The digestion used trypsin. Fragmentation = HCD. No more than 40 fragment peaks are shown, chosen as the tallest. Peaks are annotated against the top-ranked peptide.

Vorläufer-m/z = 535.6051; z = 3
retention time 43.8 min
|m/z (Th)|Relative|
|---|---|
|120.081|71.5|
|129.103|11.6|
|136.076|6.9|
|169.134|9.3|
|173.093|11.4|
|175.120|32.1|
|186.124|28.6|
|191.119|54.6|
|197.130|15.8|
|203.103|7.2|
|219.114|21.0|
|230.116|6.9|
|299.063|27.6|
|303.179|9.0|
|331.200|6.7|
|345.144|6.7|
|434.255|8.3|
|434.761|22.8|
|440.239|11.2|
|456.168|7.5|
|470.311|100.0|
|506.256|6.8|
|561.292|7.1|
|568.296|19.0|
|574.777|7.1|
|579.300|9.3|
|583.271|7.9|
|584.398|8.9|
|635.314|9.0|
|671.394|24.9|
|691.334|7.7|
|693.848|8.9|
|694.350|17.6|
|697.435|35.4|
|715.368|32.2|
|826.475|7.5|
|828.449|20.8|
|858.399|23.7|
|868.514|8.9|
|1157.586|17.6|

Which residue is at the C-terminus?
Arginine (R).

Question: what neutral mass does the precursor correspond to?
It is 1603.793 Da, since (m/z − 1.00728) × 3 gives that value.

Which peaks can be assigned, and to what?
y1 +R at 175.120 | y2 +Q at 303.179 | y3 +H at 440.239 | y4 +Q at 568.296 | y5 +F at 715.368 | y6 +L at 828.449 | y9 +NSQ at 1157.586 | y9 2+ at 579.300 | y11 2+ +TQ at 693.848 | b2 +AF at 219.114 | a2 at 191.119 | internal TQ at 230.116 | imm. F at 120.081

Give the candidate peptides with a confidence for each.
AFTQNSQLFQHQR
Estimated probability: 0.99

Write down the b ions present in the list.
b2.

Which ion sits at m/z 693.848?
m/z 693.848 corresponds to y11 2+, i.e. the last 11 residues (TQNSQLFQHQR), charge 2+.

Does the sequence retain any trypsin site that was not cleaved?
Missed sites: 0.

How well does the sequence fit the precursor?
Taking 535.6025 as the calculated m/z, the error equals +4.9 ppm.